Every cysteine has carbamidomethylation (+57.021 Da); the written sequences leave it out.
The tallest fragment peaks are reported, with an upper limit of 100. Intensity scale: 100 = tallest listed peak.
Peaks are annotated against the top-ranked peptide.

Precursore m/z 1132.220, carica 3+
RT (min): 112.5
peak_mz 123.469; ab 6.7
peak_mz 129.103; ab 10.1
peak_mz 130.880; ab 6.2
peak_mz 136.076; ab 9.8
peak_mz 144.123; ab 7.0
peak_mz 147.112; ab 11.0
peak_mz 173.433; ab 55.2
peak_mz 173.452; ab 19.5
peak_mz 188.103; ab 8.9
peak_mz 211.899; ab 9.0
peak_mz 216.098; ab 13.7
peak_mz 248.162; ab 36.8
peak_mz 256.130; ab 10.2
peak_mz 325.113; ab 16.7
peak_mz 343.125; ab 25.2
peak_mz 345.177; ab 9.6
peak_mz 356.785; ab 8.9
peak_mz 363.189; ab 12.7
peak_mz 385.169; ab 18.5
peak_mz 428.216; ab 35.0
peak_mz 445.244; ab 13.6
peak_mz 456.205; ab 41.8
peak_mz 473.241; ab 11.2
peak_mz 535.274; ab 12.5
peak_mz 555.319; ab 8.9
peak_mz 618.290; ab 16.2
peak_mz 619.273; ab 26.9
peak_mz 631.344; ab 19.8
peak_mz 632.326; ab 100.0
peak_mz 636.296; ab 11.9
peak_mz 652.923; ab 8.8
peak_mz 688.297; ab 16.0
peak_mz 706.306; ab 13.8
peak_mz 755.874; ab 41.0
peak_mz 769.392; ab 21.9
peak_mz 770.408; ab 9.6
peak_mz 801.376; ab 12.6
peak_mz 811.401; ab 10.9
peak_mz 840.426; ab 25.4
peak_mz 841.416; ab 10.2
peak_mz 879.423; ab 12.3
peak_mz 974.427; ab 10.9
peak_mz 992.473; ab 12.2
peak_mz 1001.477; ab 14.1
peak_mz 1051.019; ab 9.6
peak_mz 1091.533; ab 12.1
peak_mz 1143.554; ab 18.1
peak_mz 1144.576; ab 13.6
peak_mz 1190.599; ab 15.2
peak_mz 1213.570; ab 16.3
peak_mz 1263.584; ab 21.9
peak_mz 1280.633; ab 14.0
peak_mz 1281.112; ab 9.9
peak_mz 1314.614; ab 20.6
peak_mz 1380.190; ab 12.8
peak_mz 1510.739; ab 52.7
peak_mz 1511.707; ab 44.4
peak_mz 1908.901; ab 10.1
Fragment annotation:
- 147.112: y1 +K
- 248.162: y2 +T
- 363.189: y3 +N[+0.9840]
- 535.274: y5 +AT
- 632.326: y6 +P
- 769.392: y7 +H
- 840.426: y8 +A
- 1213.570: y11 +CNV
- 1314.614: y12 +T
- 1510.739: y14 +PV
- 755.874: y14^2
- 1143.554: y22^2
- 1380.190: y27^2
- 216.098: b2 +QS
- 473.241: b5 +SGL
- 636.296: b6 +Y
- 129.103: y1-H2O
- 345.177: y3-H2O
- 811.401: y15-NH3^2
- 343.125: b4-NH3
- 456.205: b5-NH3
- 618.290: b6-H2O
- 619.273: b6-NH3
- 706.306: b7-NH3
- 992.473: b10-H2O
- 1091.533: b11-H2O
- 1190.599: b12-H2O
- 188.103: a2
- 445.244: a5
- 136.076: imm(Y)
Proposed peptides:
  QSSGLYSLSSVVSVTSSSQPVTCNVAHPATN[+0.9840]TK (confidence 0.90)
Mods: deamidation on N31 | Formula: C142H232N40O54S | Calculated monoisotopic mass: 3393.6358 Da | Matched intensity: 59% | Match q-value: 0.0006 | Precursor neutral mass: 3393.638 Da | Residues whose order the peaks leave open: Q1-S2, S3-L5, S7-V11, V12-Q19, P20-V21, C23-V25, A29-T30

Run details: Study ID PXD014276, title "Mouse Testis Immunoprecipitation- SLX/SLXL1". In terms of species, the sample is from Mus musculus. Testis lysate IP with SLX/SLXL1 antibody on protein A Dynabeads, on-bead trypsin digestion, C18 desalting, nano LC (C18 50 cm, 180 min gradient), Orbitrap Fusion, data-dependent CID. Enzyme: trypsin. The spectra were recorded with HCD fragmentation.